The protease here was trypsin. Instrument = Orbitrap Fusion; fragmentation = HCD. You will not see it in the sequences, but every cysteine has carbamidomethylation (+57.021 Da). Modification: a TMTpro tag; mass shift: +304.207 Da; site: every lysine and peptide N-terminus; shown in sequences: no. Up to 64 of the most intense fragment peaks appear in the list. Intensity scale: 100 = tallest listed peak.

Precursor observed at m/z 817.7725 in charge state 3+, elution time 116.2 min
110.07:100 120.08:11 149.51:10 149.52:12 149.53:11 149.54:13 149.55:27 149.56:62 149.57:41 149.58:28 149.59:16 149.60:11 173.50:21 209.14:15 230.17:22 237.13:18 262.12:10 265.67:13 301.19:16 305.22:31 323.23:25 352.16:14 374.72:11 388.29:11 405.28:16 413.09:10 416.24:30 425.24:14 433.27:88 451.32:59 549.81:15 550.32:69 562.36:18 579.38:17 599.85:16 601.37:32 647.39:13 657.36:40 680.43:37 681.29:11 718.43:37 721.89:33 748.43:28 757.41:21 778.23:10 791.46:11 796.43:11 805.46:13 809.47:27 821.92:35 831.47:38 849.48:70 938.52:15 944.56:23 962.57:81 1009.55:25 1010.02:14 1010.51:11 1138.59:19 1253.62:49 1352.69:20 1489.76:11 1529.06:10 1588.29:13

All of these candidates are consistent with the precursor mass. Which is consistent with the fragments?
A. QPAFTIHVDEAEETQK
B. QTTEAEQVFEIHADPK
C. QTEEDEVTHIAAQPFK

A = QPAFTIHVDEAEETQK.

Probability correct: 0.99
Ions assigned:
- 110.07: H immonium
- 120.08: F immonium
- 209.14: HV-CO internal
- 237.13: HV internal
- 305.22: cleaved tag
- 352.16: HVD internal
- 405.28: a1
- 433.27: b1
- 451.32: y1
- 550.32: b7 2+
- 562.36: y2-NH3
- 579.38: y2
- 599.85: b8 2+
- 601.37: b3
- 657.36: b9 2+
- 680.43: y3
- 721.89: b10 2+
- 748.43: b4
- 757.41: b11 2+
- 791.46: y4-H2O
- 809.47: y4
- 821.92: b12 2+
- 831.47: b5-H2O
- 849.48: b5
- 938.52: y5
- 944.56: b6-H2O
- 962.57: b6
- 1009.55: y6
- 1010.02: y15 2+
- 1138.59: y7
- 1253.62: y8
- 1352.69: y9
- 1489.76: y10